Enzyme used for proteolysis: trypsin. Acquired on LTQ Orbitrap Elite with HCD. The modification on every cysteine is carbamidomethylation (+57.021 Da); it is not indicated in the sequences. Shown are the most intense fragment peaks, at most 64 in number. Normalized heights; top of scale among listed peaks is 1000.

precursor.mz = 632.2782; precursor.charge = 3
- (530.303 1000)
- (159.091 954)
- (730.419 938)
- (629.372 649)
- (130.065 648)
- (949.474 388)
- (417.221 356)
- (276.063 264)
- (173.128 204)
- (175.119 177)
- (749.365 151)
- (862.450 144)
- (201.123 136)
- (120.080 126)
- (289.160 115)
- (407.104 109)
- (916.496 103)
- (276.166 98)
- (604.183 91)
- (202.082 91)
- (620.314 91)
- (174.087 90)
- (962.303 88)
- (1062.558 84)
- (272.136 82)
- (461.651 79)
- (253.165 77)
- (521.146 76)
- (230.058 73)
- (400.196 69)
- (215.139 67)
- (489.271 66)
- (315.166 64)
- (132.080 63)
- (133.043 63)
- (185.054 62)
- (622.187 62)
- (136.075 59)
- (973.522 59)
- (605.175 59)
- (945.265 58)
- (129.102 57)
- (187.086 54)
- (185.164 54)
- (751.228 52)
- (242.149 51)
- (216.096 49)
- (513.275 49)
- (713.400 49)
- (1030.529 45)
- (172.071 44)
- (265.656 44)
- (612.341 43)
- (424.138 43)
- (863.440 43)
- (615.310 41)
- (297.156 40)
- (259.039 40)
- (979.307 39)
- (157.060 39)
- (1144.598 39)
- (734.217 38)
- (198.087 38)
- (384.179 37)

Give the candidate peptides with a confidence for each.
CDMNTENGGWTVIQNR
Conf.: 99%

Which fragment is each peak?
175.119	y1
289.160	y2
417.221	y3
530.303	y4
265.656	y4++
629.372	y5
730.419	y6
916.496	y7
973.522	y8
1030.529	y9
1144.598	y10
276.063	b2
407.104	b3
521.146	b4
622.187	b5
751.228	b6
979.307	b9
272.136	y2-NH3
400.196	y3-NH3
513.275	y4-NH3
612.341	y5-NH3
713.400	y6-NH3
604.183	b5-H2O
605.175	b5-NH3
734.217	b6-NH3
962.303	b9-NH3
133.043	a1
172.071	internal NG
173.128	internal TV-CO
198.087	internal NT-H2O
201.123	internal TV
216.096	internal NT
242.149	internal IQ
159.091	Imm-W

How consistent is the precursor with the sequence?
Compared with the calculated m/z (632.2772), the error amounts to +1.6 ppm.

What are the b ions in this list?
b2, b3, b4, b5, b6 and b9.